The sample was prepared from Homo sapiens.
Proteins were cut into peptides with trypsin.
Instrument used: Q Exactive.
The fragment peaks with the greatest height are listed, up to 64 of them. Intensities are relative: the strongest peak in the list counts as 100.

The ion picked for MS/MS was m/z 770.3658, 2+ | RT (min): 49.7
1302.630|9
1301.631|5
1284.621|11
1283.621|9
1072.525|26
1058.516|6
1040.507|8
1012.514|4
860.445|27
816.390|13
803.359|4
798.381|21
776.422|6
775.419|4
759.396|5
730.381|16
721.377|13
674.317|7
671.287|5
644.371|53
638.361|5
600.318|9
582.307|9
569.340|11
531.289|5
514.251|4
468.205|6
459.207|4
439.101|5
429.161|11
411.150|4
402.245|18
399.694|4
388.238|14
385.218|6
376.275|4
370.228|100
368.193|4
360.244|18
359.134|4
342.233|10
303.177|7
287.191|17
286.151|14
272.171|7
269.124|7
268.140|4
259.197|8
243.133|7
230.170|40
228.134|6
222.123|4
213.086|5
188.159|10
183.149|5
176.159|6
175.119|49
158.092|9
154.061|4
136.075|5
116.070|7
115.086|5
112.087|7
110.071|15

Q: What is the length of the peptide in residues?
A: Residues: 11.

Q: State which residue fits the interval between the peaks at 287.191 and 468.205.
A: It works out to 181.014, which fits threonine (T) with phosphorylation (residue mass 181.014).

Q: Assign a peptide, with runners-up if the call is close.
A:
1. [TMT6plex]-GT[Phospho]PDTDLEVQR (99%)

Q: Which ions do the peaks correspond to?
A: 370.228 [b2-H3PO4]; 644.371 [y5]; 175.119 [y1]; 230.170 [whole tag]; 860.445 [y7]; 1072.525 [y9]; 798.381 [b6-H3PO4]; 402.245 [y3]; 287.191 [b1]; 286.151 [y2-NH3]; 721.377 [precursor-H3PO4^2+]; 429.161 [int(PDTD)]; 582.307 [b4-H3PO4]; 158.092 [y1-NH3]; 1040.507 [b8-H3PO4]; 259.197 [a1]; 243.133 [int(LE)]; 112.087 [immonium R-NH3]; 303.177 [y2]; 228.134 [int(VQ)]; 468.205 [b2]; 385.218 [y3-NH3]; 213.086 [int(PD)]; 671.287 [int(PDTDLE)]; 759.396 [y6]; 531.289 [y4]; 459.207 [int(TDLE)]

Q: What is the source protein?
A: Ataxin-1-like (ATXN1L, P0C7T5), residues 329 to 339.